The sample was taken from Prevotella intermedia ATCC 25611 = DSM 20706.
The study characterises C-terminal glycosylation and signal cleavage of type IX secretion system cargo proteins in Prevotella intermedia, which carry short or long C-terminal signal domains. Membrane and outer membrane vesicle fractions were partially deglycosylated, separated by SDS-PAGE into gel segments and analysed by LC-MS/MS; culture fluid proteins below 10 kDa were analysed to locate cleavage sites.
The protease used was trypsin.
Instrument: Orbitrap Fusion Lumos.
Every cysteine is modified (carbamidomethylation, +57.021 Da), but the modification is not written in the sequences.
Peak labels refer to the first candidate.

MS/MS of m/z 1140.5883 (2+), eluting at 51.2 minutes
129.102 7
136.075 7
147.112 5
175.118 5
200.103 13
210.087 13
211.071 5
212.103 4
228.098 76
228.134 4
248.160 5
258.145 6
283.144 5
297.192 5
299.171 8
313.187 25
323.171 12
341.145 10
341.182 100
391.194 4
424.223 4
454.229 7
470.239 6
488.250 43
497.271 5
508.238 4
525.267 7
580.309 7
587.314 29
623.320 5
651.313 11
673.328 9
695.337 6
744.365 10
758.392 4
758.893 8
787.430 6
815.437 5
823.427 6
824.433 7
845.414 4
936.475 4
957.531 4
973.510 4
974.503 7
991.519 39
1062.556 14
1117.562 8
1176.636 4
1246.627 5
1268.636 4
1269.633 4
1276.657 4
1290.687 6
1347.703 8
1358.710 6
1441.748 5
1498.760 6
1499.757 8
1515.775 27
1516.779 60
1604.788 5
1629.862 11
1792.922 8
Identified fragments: 175.118 [y1+] | 391.194 [y3+] | 587.314 [y5+] | 787.430 [y7+] | 957.531 [y9+] | 1117.562 [y10+] | 623.320 [y11++] | 1358.710 [y12+] | 258.145 [b3+] | 1441.748 [y13-CH4SO+] | 744.365 [y13-H2O++] | 1516.779 [b14-CH4SO+] | 1629.862 [b15-CH4SO+] | 136.075 [Y immonium]
Likeliest peptide: TVGLLQYM[+15.9949]LQCGLSIPVSER - 85%; else anything else - 15%
PTMs: oxidation on M8
Formula: C99H166N26O31S2
Monoisotopic mass: 2279.1654 Da
Intensity explained: 22%
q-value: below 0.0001
Protein match: Endonuclease MutS2 (mutS2, A0A2M8TJ89)
Organism: Prevotella intermedia
Measured neutral mass: 2279.162 Da
Order taken from the database: T1-G3, L4-M8, G12-L13, S14-I15, P16-V17, S18-E19